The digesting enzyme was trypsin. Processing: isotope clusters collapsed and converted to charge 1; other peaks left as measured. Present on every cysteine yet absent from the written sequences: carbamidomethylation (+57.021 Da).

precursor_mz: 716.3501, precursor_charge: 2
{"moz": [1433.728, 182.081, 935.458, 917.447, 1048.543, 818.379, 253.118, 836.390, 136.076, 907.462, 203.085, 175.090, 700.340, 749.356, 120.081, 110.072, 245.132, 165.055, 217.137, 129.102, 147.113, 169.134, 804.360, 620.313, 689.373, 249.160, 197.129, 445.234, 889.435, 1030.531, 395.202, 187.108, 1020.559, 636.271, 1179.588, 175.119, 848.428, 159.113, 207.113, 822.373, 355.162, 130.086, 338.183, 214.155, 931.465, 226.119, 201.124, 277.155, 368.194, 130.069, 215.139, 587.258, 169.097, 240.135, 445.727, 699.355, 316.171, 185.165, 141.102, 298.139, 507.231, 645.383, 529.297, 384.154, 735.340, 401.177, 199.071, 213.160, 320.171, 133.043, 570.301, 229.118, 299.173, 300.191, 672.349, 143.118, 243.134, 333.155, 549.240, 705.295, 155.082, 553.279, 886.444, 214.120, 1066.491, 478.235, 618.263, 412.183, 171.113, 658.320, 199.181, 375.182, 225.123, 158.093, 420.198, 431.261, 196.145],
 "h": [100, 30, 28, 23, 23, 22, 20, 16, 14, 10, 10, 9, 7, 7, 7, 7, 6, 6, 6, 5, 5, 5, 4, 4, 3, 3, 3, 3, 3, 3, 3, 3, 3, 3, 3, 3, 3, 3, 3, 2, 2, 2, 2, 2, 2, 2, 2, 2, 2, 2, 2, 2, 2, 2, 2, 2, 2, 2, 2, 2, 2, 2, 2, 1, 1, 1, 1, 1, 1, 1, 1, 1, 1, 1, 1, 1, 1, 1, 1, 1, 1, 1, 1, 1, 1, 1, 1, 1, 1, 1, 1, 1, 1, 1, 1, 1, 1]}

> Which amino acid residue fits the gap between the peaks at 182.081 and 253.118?
Delta = 71.037; match: alanine (A) (residue mass 71.037).

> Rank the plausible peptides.
LSHGPQESVLMAY
Confidence: 99%

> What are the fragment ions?
182.081: y1
935.458: b9
917.447: b9-18
1048.543: b10
818.379: b8-18
253.118: y2
836.390: b8
136.076: imm. Y
907.462: a9
203.085: internal MA
175.090: internal MA-28
749.356: b7
110.072: imm. H
245.132: internal LM
217.137: internal LM-28
620.313: b6
1030.531: b10-18
395.202: b4
187.108: internal SV
1179.588: b11
159.113: internal SV-28
355.162: internal PQE
338.183: b3
226.119: internal PQ
201.124: b2
169.097: internal SV-18
316.171: internal LMA
185.165: internal VL-28
213.160: internal VL
320.171: b3-18
300.191: internal SVL
155.082: internal GP
412.183: internal GPQE
375.182: b7(2+)
420.198: internal HGPQ

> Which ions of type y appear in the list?
y1 and y2.

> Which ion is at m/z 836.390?
The peak at m/z 836.390 is the ion b8, which here means the first 8 residues (LSHGPQES), charge 1+.

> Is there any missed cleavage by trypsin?
None present.

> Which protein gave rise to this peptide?
26S proteasome non-ATPase regulatory subunit 1 (LOC118267453, A0A2H1W0Q6, Spodoptera frugiperda), residues 235 to 247.